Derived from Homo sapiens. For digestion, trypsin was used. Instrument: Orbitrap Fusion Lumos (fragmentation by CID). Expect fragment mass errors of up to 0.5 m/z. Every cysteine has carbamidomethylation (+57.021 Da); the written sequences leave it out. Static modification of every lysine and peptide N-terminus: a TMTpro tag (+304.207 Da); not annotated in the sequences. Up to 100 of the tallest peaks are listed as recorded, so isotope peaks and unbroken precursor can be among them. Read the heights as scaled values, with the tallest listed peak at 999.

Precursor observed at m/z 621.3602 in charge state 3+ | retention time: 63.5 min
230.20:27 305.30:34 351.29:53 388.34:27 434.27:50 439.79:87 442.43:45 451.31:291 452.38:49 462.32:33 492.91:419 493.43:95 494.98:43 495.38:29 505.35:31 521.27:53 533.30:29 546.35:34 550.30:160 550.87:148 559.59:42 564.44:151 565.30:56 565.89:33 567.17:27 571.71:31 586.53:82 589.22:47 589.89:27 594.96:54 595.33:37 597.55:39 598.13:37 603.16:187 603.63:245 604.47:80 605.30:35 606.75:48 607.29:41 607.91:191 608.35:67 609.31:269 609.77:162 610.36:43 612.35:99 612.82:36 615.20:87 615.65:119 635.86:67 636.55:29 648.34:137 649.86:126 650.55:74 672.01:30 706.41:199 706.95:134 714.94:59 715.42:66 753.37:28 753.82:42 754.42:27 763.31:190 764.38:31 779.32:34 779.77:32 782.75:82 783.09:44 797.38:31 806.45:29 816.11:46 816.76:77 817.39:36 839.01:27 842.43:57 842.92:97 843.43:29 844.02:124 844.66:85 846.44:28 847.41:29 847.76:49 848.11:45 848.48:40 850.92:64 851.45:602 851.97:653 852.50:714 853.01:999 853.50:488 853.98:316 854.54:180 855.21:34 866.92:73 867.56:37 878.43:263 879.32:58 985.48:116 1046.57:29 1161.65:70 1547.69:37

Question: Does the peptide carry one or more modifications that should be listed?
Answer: No.

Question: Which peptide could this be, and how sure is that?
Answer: EVDDDTKK
Match confidence: 0.99

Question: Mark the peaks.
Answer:
m/z 451.31: y1
m/z 492.91: y3++
m/z 550.30: y4++
m/z 607.91: y5++
m/z 714.94: y7++
m/z 533.30: b2
m/z 648.34: b3
m/z 763.31: b4
m/z 878.43: b5
m/z 439.79: b5++
m/z 505.35: a2
m/z 615.65: p-H2O+++
m/z 452.38: y1 iso1
m/z 764.38: b4 iso1
m/z 879.32: b5 iso1

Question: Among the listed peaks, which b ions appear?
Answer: b2, b3, b4 and b5.

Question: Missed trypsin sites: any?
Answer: 1, namely after K7.